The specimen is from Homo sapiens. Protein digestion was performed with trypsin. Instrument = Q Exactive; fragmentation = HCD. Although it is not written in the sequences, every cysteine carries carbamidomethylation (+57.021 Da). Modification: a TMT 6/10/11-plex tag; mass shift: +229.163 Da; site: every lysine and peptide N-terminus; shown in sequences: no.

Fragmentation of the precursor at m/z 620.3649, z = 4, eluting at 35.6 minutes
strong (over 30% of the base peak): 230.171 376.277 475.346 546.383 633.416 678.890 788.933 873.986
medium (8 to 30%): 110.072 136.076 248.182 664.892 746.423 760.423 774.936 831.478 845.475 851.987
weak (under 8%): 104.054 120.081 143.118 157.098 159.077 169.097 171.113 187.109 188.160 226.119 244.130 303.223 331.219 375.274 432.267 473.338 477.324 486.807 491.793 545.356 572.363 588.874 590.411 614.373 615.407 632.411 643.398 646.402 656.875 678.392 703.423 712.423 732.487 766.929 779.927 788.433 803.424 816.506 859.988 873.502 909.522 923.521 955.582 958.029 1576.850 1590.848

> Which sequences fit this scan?
TTLTGLRPGTEYGIGVSAVK, 99%

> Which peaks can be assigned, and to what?
376.277  y1
475.346  y2
546.383  y3
633.416  y4
732.487  y5
331.219  b1
432.267  b2
545.356  b3
646.402  b4
703.423  b5
816.506  b6
486.807  b7++
614.373  b10++
678.890  b11++
760.423  b12++
1576.850  b13
788.933  b13++
845.475  b14++
873.986  b15++
923.521  b16++
615.407  y4-H2O
955.582  b7-NH3
779.927  b13-H2O++
958.029  b17-H2O++
303.223  a1
143.118  GL-CO internal
157.098  GV internal
159.077  TG internal
169.097  VS-H2O internal
171.113  GL internal
187.109  VS internal
226.119  GVS-H2O internal
244.130  GVS internal
136.076  immonium Y
230.171  tag ion

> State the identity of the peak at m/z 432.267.
m/z 432.267: b2, the first 2 residues (TT), charge 1+.

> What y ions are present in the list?
y1, y2, y3, y4 and y5.